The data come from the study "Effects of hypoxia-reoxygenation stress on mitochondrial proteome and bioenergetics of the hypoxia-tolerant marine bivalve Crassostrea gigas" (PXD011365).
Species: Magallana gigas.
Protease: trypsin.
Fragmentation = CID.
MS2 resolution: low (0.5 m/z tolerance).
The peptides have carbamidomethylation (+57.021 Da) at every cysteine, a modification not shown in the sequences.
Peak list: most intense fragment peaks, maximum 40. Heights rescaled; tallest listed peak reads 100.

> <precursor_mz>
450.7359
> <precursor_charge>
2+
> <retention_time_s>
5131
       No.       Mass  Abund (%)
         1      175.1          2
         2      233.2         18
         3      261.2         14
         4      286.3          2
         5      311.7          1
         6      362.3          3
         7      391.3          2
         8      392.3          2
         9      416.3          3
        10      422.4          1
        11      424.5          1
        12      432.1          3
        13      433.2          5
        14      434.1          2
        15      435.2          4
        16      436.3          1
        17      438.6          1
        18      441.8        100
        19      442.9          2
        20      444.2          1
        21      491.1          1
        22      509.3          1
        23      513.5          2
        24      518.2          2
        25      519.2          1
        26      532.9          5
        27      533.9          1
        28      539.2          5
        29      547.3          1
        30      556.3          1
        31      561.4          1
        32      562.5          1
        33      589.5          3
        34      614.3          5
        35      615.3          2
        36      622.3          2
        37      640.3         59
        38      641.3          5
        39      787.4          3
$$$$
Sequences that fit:
1) LFTFMNK (0.99)
Mods: none
Chemical formula: C43H65N9O10S
Monoisotopic mass: 899.4575 Da
Intensity explained: 77%
Backbone bonds with an ion: 3 of 6
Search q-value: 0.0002
From protein: Dienelactone hydrolase domain-containing protein (CGI_10005508, K1QBP2)
Protein positions: 114-120
Order taken from the database: F4-K7
Peak labels: 233.2 [a2], 261.2 [y2 or b2], 362.3 [b3], 441.8 [prec-H2O 2+], 539.2 [y4], 640.3 [y5], 641.3 [y5 13C], 787.4 [y6]